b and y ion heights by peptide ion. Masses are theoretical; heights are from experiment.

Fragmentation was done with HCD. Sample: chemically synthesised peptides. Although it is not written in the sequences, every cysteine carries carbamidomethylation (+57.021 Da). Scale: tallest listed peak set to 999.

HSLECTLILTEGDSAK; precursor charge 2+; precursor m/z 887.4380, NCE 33
147.113	999	y1
218.150	215	y2
225.098	641	b2
305.182	335	y3
338.182	357	b3
467.225	333	b4
477.230	264	y5
707.321	271	y7
820.405	233	y8
841.387	312	b7
933.489	250	y9
954.471	288	b8
1046.573	144	y10
1436.694	279	y13

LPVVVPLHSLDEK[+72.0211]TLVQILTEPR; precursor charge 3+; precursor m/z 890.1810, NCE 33
175.119	106	y1
211.144	424	b2
272.172	727	y2
308.177	17	y5++
310.213	636	b3
401.214	135	y3
409.281	521	b4
471.792	25	b9++
502.262	374	y4
508.349	230	b5
528.334	22	b10++
585.848	24	b11++
605.402	34	b6
615.346	607	y5
650.369	22	b12++
718.486	28	b7
728.430	539	y6
750.427	65	b13++
800.951	111	b14++
855.545	47	b8
856.489	999	y7
857.493	432	b15++
907.499	19	y15++
942.577	48	b9
955.557	811	y8
976.028	148	y16++
1068.641	447	y9
1081.097	293	y18++
1130.631	164	y19++
1169.689	422	y10
1170.688	352	b11
1180.165	54	y20++
1229.699	62	y21++
1278.226	20	y22++
1299.731	85	b12
1369.805	112	y11
1498.848	103	y12
1499.847	125	b13
1600.895	79	b14
1613.875	111	y13
1713.979	28	b15
1726.958	55	y14
1813.991	128	y15

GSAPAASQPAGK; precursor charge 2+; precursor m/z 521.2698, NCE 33
147.113	93	y1
204.134	15	y2
216.098	62	b3
275.171	40	y3
294.161	176	y6++
313.151	15	b4
372.224	53	y4
384.188	26	b5
455.225	33	b6
587.315	999	y6
658.352	943	y7
729.389	923	y8

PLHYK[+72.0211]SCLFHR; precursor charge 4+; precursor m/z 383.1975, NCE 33
156.593	85	y2++
174.605	58	b3++
175.119	999	y1
230.127	63	y3++
286.669	23	y4++
312.178	780	y2
348.203	270	b3
356.195	177	b5++
399.711	111	b6++
459.246	843	y3
479.726	46	b7++
511.266	115	b4
572.330	299	y4
711.382	85	b5
798.414	108	b6

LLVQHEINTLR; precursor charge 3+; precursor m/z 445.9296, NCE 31
175.119	168	y1
227.175	324	b2
252.150	3	y4++
288.203	49	y2
296.184	14	b5++
326.244	9	b3
360.706	6	b6++
389.251	91	y3
417.248	1	b7++
441.743	999	y7++
454.302	3	b4
474.269	3	b8++
503.294	270	y4
505.773	150	y8++
524.793	7	b9++
555.307	628	y9++
591.361	14	b5
611.849	423	y10++
616.378	330	y5
720.404	45	b6
745.420	411	y6
833.488	6	b7
882.479	576	y7
947.531	1	b8
1010.538	89	y8
1048.579	5	b9
1109.606	5	y9

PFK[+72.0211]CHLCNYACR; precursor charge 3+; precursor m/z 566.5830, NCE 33
175.119	999	y1
245.128	255	b2
406.187	60	y3
445.245	420	b3
565.250	385	b8++
605.275	110	b4

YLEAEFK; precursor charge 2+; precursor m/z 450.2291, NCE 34
147.113	483	y1
277.155	162	b2
294.181	999	y2
312.155	73	y5++
423.224	86	y3
494.261	345	y4
623.304	590	y5
736.388	377	y6